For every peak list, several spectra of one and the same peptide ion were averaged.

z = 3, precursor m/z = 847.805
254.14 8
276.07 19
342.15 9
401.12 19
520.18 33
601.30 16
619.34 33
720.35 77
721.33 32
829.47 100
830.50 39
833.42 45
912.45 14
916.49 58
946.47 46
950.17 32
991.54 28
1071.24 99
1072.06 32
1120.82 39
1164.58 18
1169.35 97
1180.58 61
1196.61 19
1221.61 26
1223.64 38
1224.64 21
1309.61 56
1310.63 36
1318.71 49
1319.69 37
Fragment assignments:
619.34 → y5
829.47 → y7 +PL
916.49 → y8 +S
1164.58 → y10 +FT
1221.61 → y11 +G
1318.71 → y12 +P
950.17 → y17++
1071.24 → y19++ +NQ
1120.82 → y20++ +V
1169.35 → y21++ +P
401.12 → b4
912.45 → b8
1223.64 → b11 +PTI
601.30 → y5-H2O
991.54 → b9-H2O
830.50 → y7 13C
1224.64 → b11 13C
1319.69 → y12 13C
Candidates:
#1 GFPVNQLRPTIPGFTSPLSIIMR: confident
PTMs: none
Intensity explained: 62%
Backbone bonds with an ion: 11 of 22
Residues whose order the peaks leave open: G1-F2, N5-Q6, L7-R8, P9-I11, F14-T15, P17-L18, S19-R23

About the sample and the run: Sample: Zea mays. Precursors were fragmented using HCD. MS2 resolution: low (0.5 m/z tolerance).